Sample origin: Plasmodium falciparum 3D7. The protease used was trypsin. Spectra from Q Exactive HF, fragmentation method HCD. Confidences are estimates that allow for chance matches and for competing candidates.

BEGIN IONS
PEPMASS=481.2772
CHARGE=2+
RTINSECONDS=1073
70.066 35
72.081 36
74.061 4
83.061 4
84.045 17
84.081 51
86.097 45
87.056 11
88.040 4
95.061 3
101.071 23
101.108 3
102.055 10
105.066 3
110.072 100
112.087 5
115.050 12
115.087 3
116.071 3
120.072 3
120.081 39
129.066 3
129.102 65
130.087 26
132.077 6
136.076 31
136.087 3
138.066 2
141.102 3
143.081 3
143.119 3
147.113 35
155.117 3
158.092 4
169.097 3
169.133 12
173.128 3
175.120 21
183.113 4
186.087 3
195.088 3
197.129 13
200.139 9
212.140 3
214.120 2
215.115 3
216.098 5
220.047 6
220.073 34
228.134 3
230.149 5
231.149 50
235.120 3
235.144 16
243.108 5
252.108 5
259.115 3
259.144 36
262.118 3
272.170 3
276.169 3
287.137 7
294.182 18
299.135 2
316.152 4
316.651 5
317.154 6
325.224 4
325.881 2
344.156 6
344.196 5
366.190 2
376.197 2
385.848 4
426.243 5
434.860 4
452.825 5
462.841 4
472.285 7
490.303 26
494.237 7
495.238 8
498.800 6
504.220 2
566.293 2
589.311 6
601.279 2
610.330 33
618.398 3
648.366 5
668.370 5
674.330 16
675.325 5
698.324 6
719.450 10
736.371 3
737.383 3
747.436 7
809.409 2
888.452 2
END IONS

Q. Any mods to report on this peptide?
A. Modifications to report: none.

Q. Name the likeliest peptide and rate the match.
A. GGQTKPVFK (0.99)

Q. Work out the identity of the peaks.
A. 70.066 [immonium P], 72.081 [immonium V], 74.061 [immonium T], 84.045 [immonium Q-NH3], 84.081 [immonium K-NH3], 87.056 [a2], 101.071 [immonium Q], 101.108 [immonium K], 115.050 [b2], 120.081 [immonium F], 129.102 [y1-H2O], 130.087 [y1-NH3], 147.113 [y1], 215.115 [a3], 243.108 [b3], 276.169 [y2-H2O], 287.137 [int. GQT], 294.182 [y2], 325.224 [int. KPV], 344.156 [b4], 344.196 [int. PVF], 490.303 [y4], 618.398 [y5], 668.370 [b7], 719.450 [y6]

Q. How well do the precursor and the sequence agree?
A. With a calculated m/z of 481.2769, the error comes to +0.6 ppm.